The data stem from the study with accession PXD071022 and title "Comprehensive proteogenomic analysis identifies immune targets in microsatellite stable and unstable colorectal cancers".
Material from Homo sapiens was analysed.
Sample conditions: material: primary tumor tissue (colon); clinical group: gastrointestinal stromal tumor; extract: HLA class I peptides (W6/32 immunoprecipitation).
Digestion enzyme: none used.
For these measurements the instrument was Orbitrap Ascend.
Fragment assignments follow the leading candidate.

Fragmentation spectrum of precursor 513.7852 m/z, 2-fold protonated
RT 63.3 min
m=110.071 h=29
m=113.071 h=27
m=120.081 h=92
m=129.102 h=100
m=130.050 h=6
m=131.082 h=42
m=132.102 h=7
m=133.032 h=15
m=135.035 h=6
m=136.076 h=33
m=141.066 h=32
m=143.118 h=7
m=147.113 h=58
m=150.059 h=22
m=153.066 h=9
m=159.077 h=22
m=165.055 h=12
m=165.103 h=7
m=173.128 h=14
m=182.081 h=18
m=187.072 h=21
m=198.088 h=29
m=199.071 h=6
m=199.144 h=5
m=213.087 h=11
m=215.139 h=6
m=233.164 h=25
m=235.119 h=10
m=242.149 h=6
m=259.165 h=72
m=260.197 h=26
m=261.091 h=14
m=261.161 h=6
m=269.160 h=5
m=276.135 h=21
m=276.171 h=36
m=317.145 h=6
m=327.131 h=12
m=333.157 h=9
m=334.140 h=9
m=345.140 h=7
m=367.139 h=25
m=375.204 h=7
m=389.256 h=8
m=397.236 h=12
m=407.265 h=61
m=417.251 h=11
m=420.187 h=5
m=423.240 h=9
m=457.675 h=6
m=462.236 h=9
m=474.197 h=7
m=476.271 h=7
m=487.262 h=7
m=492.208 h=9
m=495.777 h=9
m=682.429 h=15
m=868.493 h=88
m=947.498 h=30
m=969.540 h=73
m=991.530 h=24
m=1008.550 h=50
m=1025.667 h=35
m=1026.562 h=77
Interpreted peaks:
y1 +K	147.113
y2 +L	260.197
y3 +F	407.265
y5 +FK	682.429
y7 +GE	868.493
y8 +T	969.540
b2 +GT	159.077
b4 +GE	345.140
b5 +F	492.208
y1-H2O	129.102
y3-H2O	389.256
y6-H2O^2	397.236
y8-H2O^2	476.271
b2-H2O	141.066
b3-H2O	198.088
b4-H2O	327.131
b5-H2O	474.197
a2	131.082
a4	317.145
prec	1026.562
internal-GEF	334.140
internal-FKF	423.240
internal-GEFK	462.236
immonium F	120.081
Interpretation: GTGEFKFLK
Chance of being right: 99%
Runners-up: none close
Mods: none; Chemical formula: C49H75N11O13; Theoretical neutral mass: 1025.5546 Da; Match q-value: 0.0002; Source protein: Protocadherin beta-4 (PCDHB4, Q9Y5E5); Position in protein: 759-767; Species: Homo sapiens; Stretches of unproven order: G3-E4